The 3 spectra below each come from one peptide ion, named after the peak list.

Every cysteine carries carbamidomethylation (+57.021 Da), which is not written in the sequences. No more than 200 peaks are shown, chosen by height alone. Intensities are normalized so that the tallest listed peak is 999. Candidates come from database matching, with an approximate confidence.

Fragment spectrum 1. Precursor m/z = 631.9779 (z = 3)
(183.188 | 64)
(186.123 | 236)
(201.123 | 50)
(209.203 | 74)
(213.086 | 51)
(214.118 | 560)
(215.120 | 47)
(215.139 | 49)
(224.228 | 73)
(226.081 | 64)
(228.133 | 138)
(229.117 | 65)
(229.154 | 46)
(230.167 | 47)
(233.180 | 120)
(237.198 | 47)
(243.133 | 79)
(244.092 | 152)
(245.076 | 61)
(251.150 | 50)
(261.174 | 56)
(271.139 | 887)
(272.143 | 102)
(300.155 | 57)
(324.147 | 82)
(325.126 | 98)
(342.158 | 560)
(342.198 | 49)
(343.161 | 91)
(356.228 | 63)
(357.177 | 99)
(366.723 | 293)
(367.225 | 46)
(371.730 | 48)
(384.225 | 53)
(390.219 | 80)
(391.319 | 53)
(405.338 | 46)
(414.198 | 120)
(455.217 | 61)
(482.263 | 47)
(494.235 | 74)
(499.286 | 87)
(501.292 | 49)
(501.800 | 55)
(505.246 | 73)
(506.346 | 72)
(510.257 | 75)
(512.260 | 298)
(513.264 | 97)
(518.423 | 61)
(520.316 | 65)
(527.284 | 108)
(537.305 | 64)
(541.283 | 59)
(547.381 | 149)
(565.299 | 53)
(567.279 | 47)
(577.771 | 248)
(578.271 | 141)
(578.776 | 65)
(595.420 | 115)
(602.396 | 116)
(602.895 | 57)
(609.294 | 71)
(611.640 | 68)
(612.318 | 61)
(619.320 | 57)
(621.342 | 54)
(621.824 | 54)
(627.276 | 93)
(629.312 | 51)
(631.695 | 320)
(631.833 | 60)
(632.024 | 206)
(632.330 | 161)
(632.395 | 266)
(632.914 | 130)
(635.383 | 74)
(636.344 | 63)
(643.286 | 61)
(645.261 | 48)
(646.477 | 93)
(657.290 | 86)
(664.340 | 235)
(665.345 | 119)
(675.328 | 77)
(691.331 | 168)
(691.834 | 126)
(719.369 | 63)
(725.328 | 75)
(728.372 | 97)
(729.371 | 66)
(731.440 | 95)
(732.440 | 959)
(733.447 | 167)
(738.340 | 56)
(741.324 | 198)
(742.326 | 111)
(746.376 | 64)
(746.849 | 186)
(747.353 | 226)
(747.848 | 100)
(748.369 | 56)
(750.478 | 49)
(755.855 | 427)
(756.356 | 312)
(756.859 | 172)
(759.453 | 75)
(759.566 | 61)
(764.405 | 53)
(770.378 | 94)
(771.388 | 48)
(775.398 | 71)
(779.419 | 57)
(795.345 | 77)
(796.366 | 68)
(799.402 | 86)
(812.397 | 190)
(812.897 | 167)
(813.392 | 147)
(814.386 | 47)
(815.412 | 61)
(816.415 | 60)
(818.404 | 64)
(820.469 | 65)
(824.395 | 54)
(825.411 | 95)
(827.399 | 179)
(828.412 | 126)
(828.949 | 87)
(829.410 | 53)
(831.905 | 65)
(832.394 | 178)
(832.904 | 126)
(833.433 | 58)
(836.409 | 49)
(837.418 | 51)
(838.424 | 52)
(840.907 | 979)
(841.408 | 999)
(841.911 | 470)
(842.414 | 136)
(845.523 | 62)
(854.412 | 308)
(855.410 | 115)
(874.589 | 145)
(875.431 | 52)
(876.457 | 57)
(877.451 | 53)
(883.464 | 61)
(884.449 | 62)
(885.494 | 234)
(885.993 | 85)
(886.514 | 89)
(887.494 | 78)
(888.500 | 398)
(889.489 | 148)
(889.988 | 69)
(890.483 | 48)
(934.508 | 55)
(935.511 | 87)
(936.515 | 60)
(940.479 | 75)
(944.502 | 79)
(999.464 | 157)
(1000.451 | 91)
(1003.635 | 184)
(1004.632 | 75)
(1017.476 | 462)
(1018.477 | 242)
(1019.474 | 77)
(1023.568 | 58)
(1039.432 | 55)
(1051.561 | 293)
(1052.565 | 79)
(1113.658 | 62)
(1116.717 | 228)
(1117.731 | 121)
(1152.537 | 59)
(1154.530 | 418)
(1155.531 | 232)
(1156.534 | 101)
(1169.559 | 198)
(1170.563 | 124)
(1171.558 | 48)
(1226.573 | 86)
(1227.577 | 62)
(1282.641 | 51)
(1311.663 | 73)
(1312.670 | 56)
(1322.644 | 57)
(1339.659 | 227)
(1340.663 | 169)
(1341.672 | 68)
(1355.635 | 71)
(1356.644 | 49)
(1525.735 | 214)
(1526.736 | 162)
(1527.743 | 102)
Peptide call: (carb)-GIGIENIHYLNDGLWH
Probability correct: 99%
Not ruled out: nothing close
Fragment matches: {"342.16": "y2", "512.26": "y4", "741.32": "y6", "854.41": "y7", "1017.48": "y8", "1154.53": "y9", "577.77": "y9++", "691.33": "y11++", "755.86": "y12++", "812.40": "y13++", "840.91": "y14++", "214.12": "b2", "271.14": "b3", "384.23": "b4", "836.41": "y7-H2O", "999.46": "y8-H2O", "1000.45": "y8-NH3", "746.85": "y12-H2O++", "831.91": "y14-H2O++", "832.39": "y14-NH3++", "609.29": "b6-H2O", "186.12": "a2", "356.23": "a4", "215.14": "int(IE-CO)", "226.08": "int(EN-H2O)", "228.13": "int(NI)", "243.13": "int(IE)", "244.09": "int(EN)", "251.15": "int(IH)", "300.16": "int(GIE)", "343.16": "int(LND)", "357.18": "int(IEN)", "414.20": "int(GIEN)", "494.24": "int(ENIH)", "215.12": "b2 iso1", "272.14": "b3 iso1", "513.26": "y4 iso1", "578.27": "y9++ iso1", "578.78": "y9++ iso2", "691.83": "y11++ iso1", "742.33": "y6 iso1", "747.35": "y12-H2O++ iso1", "747.85": "y12-H2O++ iso2", "756.36": "y12++ iso1", "756.86": "y12++ iso2", "812.90": "y13++ iso1", "813.39": "y13++ iso2", "837.42": "y7-H2O iso1", "838.42": "y7-H2O iso2", "841.41": "y14++ iso1", "841.91": "y14++ iso2", "842.41": "y14++ iso3", "855.41": "y7 iso1", "1018.48": "y8 iso1", "1019.47": "y8 iso2", "1155.53": "y9 iso1", "1156.53": "y9 iso2"}

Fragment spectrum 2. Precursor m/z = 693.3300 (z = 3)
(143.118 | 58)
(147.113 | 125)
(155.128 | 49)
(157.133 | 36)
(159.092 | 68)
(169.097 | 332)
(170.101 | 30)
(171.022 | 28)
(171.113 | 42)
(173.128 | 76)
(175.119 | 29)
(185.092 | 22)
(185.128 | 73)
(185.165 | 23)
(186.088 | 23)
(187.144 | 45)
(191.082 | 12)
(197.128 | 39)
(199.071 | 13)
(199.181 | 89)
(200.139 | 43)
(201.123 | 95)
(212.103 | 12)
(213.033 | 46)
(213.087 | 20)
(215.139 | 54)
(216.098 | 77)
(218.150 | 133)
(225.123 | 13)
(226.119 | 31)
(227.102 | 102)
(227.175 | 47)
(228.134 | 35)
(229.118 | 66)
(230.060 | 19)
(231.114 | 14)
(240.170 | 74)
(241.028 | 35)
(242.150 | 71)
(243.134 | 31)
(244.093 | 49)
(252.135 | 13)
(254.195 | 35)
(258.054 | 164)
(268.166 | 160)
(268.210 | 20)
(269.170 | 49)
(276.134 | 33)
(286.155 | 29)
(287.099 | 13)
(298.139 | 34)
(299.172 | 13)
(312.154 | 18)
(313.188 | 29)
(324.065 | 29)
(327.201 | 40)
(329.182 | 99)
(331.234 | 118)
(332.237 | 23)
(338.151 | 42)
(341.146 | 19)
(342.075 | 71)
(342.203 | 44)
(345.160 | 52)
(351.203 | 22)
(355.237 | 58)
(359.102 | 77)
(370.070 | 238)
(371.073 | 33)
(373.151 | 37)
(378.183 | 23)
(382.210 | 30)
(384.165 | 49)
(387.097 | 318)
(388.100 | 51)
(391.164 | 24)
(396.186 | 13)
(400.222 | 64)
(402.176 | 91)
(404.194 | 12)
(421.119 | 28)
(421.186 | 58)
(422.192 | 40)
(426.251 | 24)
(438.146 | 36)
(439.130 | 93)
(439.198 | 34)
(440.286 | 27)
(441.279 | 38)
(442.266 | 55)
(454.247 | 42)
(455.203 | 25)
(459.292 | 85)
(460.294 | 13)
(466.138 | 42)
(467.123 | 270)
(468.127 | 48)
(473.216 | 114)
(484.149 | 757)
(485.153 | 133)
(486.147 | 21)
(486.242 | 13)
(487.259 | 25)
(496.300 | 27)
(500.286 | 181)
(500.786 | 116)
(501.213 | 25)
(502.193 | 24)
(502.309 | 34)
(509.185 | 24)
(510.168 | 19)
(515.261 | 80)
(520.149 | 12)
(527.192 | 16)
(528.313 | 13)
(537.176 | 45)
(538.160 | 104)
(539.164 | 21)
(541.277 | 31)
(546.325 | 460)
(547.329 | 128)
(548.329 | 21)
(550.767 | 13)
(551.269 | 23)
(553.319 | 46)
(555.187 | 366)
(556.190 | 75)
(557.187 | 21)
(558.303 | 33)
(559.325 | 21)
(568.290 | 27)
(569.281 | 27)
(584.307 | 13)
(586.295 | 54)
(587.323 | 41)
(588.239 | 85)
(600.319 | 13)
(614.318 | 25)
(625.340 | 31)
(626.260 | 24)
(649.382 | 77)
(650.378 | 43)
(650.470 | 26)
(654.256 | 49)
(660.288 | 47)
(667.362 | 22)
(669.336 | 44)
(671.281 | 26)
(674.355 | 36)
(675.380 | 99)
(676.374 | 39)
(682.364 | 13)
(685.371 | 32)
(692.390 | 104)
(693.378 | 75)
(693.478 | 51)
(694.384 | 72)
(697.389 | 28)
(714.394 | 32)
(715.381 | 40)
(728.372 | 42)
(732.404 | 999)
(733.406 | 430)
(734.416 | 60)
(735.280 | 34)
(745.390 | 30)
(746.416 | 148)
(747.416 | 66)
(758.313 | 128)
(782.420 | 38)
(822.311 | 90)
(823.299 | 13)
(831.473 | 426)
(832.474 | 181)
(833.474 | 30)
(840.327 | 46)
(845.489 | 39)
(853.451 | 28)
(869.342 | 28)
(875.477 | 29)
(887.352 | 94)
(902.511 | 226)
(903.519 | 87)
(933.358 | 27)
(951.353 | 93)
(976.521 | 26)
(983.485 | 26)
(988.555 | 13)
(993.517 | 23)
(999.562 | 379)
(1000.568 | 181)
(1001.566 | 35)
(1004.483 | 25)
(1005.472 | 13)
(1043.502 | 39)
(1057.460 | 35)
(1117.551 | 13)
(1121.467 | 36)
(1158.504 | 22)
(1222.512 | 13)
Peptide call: (carb)-EFAERCNEPAVWSQLAK
Probability correct: 99%
Not ruled out: nothing close
Fragment matches: {"147.11": "y1", "218.15": "y2", "331.23": "y3", "459.29": "y4", "546.33": "y5", "732.40": "y6", "831.47": "y7", "902.51": "y8", "999.56": "y9", "500.29": "y9++", "391.16": "b3", "200.14": "y2-H2O", "201.12": "y2-NH3", "441.28": "y4-H2O", "442.27": "y4-NH3", "528.31": "y5-H2O", "714.39": "y6-H2O", "715.38": "y6-NH3", "373.15": "b3-H2O", "502.19": "b4-H2O", "933.36": "b7-NH3", "758.31": "b12-NH3++", "268.17": "int(PAV)", "298.14": "int(EPA)", "313.19": "int(QLA)", "329.18": "int(SQL)", "341.15": "int(NEP)", "384.17": "int(WSQ-H2O)", "400.22": "int(SQLA)", "402.18": "int(WSQ)", "454.25": "int(PAVW)", "515.26": "int(WSQL)", "541.28": "int(PAVWS)", "669.34": "int(PAVWSQ)", "159.09": "immonium W", "269.17": "int(PAV) iso1", "332.24": "y3 iso1", "460.29": "y4 iso1", "500.79": "y9++ iso1", "547.33": "y5 iso1", "548.33": "y5 iso2", "733.41": "y6 iso1", "734.42": "y6 iso2", "832.47": "y7 iso1", "833.47": "y7 iso2", "903.52": "y8 iso1", "1000.57": "y9 iso1", "1001.57": "y9 iso2"}

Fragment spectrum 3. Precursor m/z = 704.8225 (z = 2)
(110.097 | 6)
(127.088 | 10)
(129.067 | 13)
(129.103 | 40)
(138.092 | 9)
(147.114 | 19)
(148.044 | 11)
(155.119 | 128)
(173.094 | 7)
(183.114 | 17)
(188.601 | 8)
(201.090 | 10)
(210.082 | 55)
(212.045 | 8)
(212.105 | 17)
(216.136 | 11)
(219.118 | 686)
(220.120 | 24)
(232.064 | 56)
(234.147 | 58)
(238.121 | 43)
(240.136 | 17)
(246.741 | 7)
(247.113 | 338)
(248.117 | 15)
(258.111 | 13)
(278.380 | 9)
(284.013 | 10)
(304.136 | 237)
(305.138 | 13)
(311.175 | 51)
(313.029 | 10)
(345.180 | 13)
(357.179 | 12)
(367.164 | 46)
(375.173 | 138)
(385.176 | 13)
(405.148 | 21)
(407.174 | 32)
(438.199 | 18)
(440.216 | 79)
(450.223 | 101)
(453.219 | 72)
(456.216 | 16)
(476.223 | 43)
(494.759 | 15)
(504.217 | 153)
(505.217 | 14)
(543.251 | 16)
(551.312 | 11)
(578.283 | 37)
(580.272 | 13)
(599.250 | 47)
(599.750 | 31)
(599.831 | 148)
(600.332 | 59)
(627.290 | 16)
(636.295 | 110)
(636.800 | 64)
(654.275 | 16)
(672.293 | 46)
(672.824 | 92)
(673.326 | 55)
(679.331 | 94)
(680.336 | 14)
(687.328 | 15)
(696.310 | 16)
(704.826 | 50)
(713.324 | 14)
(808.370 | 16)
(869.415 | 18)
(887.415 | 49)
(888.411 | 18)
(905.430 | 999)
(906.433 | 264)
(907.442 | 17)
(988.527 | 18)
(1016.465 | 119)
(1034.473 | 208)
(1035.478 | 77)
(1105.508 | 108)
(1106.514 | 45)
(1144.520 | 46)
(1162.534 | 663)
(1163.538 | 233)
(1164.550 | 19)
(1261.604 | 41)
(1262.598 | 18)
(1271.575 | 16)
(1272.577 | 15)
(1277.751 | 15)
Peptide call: M(ox)VGAEPETQSESK
Probability correct: 99%
Not ruled out: nothing close
Fragment matches: {"147.11": "y1", "234.15": "y2", "450.22": "y4", "578.28": "y5", "679.33": "y6", "808.37": "y7", "905.43": "y8", "453.22": "y8++", "1034.47": "y9", "1105.51": "y10", "1162.53": "y11", "1261.60": "y12", "247.11": "b2", "304.14": "b3", "375.17": "b4", "504.22": "b5", "129.10": "y1-H2O", "216.14": "y2-H2O", "345.18": "y3-H2O", "887.42": "y8-H2O", "1016.47": "y9-H2O", "1144.52": "y11-H2O", "183.11": "b2-CH4SO", "240.14": "b3-CH4SO", "311.18": "b4-CH4SO", "440.22": "b5-CH4SO", "219.12": "a2", "476.22": "a5", "672.82": "prec-CH4SO++", "696.31": "prec-NH3++", "704.83": "prec++", "129.07": "int(GA)", "173.09": "int(AE-CO)", "201.09": "int(AE)", "258.11": "int(GAE)", "357.18": "int(VGAE)", "456.22": "int(PETQ)", "672.29": "int(PETQSE)", "220.12": "a2 iso1", "248.12": "b2 iso1", "305.14": "b3 iso1", "505.22": "b5 iso1", "673.33": "prec-CH4SO++ iso1", "680.34": "y6 iso1", "888.41": "y8-H2O iso1", "906.43": "y8 iso1", "907.44": "y8 iso2", "1035.48": "y9 iso1", "1106.51": "y10 iso1", "1163.54": "y11 iso1", "1164.55": "y11 iso2", "1262.60": "y12 iso1"}

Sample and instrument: The sample is from Homo sapiens. Fragmentation | HCD.